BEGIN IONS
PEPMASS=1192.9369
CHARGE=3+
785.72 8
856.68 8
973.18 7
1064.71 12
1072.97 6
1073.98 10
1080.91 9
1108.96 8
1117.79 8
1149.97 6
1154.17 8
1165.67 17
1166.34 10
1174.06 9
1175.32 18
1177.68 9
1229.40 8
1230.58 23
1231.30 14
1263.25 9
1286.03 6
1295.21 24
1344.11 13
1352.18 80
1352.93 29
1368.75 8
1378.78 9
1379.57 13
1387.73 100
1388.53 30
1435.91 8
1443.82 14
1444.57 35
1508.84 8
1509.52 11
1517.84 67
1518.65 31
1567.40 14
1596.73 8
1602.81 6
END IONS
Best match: TTVAAVFIANEEN(deam)ATVLGIGADALM(ox)DAHELDFLK, 0.60; alternatively TTVAAVFIAN(deam)EENATVLGIGADALM(ox)DAHELDFLK, 0.10; alternatively something unlisted, 0.30
Localization is not certain.
Neutral mass: 3575.789 Da
Interpreted peaks, taking the likeliest candidate:
856.68,b9-H2O
973.18,y18^2
1072.97,y20^2
1108.96,y21^2
1117.79,b11
1166.34,y22^2
1230.58,y23^2
1286.03,y24-H2O^2
1295.21,y24^2
1352.18,y25^2
1378.78,y26-H2O^2
1387.73,y26^2
1444.57,y27^2
1508.84,y28-H2O^2
1517.84,y28^2
1567.40,y29^2
1602.81,y30^2

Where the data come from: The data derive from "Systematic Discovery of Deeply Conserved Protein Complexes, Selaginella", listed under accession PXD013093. Species: Selaginella moellendorffii. Enzyme: trypsin. MS used: Orbitrap Fusion Lumos. The fragment scans are low resolution (about ±0.5 m/z).